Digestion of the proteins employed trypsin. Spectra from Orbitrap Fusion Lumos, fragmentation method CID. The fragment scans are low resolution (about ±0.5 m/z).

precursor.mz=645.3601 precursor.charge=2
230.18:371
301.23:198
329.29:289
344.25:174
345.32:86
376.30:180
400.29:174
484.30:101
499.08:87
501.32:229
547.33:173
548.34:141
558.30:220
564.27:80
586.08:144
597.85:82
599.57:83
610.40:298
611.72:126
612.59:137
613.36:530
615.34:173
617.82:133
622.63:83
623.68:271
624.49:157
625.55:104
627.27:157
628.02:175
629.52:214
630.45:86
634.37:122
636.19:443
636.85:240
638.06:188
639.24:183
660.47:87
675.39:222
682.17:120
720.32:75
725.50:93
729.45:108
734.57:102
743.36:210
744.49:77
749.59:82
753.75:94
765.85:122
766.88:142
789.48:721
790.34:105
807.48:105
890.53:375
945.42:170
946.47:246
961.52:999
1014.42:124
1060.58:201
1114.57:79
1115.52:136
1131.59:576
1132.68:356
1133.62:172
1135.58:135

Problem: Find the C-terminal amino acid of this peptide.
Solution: Arginine, symbol R.

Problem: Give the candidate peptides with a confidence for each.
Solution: [TMT6plex]-VAFQNPQTR
ID confidence: 99%

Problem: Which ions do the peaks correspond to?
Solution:
a1: 301.23
b1: 329.29
b2: 400.29
y4-NH3: 484.30
y4: 501.32
b3: 547.33
y5: 615.34
precursor-H2O++: 636.19
b4: 675.39
y6: 743.36
y6 isotope: 744.49
b5: 789.48
b5 isotope: 790.34
y7: 890.53
y8: 961.52

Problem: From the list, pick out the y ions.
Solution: y4, y5, y6, y7 and y8.

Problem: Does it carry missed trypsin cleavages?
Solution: No site was missed.

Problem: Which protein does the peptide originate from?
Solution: Cytochrome b-c1 complex subunit 2, mitochondrial (Uqcrc2, P32551), residues 163 to 171.